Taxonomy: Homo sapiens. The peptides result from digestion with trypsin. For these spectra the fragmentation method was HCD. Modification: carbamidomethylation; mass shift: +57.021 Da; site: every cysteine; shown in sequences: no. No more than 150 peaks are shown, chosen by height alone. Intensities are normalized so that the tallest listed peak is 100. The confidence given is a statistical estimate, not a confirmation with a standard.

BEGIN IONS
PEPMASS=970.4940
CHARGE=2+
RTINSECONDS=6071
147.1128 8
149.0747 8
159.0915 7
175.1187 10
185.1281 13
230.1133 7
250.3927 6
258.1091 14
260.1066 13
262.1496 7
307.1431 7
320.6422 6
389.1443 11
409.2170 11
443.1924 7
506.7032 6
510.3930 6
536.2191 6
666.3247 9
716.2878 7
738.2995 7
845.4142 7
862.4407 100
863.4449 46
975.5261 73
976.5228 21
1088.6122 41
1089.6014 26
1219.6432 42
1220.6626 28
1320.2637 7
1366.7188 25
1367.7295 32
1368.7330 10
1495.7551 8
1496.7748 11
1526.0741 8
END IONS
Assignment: LAMQEFMILPVGAESFR as its M+1 isotope, probable
Mods: none; Calculated mass: 1937.9743 Da; Cleavages seen: 10 of 16; Organism: Homo sapiens; Neutral mass: 1938.973 Da (M+1 peak); Residues whose order the peaks leave open: L1-A2, M3-Q4, P10-V11, G12-E14, S15-F16
Identified fragments: 175.1187: y1; 185.1281: b2; 230.1133: int QE-CO; 258.1091: int QE; 260.1066: int MQ; 409.2170: y3; 536.2191: int MQEF; 666.3247: y6; 845.4142: y8-NH3; 862.4407: y8; 863.4449: y8 13C; 975.5261: y9; 976.5228: y9 13C; 1088.6122: y10; 1219.6432: y11; 1366.7188: y12; 1367.7295: y12 13C; 1368.7330: y12 13C2; 1495.7551: y13